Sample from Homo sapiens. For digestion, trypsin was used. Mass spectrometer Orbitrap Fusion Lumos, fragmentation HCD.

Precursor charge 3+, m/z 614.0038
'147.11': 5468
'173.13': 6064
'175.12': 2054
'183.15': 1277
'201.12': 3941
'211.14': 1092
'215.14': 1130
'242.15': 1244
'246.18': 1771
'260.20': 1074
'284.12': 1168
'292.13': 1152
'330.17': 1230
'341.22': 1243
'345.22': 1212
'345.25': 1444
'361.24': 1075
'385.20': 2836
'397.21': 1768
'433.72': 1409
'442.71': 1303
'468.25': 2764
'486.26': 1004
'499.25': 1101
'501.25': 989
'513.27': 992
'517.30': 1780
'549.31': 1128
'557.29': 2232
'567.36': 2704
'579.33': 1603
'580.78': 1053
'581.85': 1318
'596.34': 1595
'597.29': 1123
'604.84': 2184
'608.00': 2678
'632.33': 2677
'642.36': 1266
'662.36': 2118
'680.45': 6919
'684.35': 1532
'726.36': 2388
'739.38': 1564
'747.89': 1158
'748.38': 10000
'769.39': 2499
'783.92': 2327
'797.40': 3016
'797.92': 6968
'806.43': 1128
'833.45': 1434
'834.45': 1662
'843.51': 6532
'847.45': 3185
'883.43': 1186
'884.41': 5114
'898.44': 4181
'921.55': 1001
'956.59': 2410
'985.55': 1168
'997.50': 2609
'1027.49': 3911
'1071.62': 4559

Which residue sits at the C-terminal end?
Lysine (K).

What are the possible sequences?
RPLSLLYLDHN[Deamidated]GN[Deamidated]VVK [0.99]

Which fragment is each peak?
748.38  b(13)²⁺
797.92  b(14)²⁺
680.45  b(6)
843.51  b(7)
173.13  y(3)²⁺
147.11  y(1)
884.41  y(8)
1071.62  b(9)
201.12  int(LS)
847.45  b(15)²⁺
385.20  y(7)²⁺
567.36  b(5)
608.00  p-H2O³⁺
632.33  y(6)
997.50  y(9)
769.39  y(7)
956.59  b(8)
604.84  b(10)²⁺
662.36  b(11)²⁺
175.12  b(3)-H2O²⁺
517.30  y(5)
246.18  y(2)
739.38  b(13)-H2O²⁺
345.25  y(3)
833.45  y(15)-H2O²⁺
442.71  y(8)²⁺
183.15  int(PL-CO)
499.25  y(9)²⁺
211.14  int(PL)
580.78  y(10)²⁺

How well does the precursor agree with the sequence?
Error in ppm: +0.3 (calculated m/z 614.0036).

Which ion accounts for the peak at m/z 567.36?
The ion b(5) accounts for m/z 567.36: the first 5 residues (RPLSL), charge 1+.

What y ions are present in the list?
y1, y2, y3, y5, y6, y7, y8, y9 and y10.